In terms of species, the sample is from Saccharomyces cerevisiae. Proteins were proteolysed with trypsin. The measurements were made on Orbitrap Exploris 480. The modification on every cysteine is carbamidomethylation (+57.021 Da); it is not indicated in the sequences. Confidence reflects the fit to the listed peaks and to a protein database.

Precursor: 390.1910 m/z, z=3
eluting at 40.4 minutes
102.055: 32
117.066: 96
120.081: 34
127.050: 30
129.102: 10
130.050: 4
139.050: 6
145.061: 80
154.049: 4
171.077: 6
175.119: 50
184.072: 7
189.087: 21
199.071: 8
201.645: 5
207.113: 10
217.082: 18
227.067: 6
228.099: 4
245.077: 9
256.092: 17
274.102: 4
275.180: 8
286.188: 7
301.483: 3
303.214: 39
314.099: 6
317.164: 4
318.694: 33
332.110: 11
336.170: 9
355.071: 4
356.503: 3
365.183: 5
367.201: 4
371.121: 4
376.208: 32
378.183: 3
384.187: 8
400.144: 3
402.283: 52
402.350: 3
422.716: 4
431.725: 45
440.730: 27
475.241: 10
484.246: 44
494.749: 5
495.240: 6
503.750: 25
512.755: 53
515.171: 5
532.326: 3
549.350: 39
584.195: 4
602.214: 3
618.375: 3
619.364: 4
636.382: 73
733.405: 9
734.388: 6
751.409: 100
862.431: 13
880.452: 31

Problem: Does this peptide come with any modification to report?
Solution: Negative.

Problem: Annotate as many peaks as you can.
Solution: y1 (175.119), y2 (303.214), y3 (402.283), y3²⁺ (201.645), y4 (549.350), y4²⁺ (275.180), y5 (636.382), y5²⁺ (318.694), y6 (751.409), y6²⁺ (376.208), y7 (880.452), y7²⁺ (440.730), y8²⁺ (484.246), y9²⁺ (512.755), b2 (145.061), y2-NH3 (286.188), y4-NH3 (532.326), y5-H2O (618.375), y6-H2O (733.405), y6-NH3 (734.388), y6-H2O²⁺ (367.201), y7-H2O²⁺ (431.725), y8-H2O²⁺ (475.241), y9-H2O²⁺ (503.750), b2-H2O (127.050), b3-H2O (184.072), b5-H2O (400.144), b6-H2O (515.171), a2 (117.066), prec-H2O³⁺ (384.187), internal SE-CO (189.087), internal SE-H2O (199.071), internal SE (217.082), internal ED-H2O (227.067), internal ED (245.077), internal GSE-H2O (256.092), internal GSE (274.102), internal SED-H2O (314.099), internal SED (332.110), imm E (102.055), imm F (120.081)

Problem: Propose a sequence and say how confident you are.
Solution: GSGSEDSFVKR (0.99)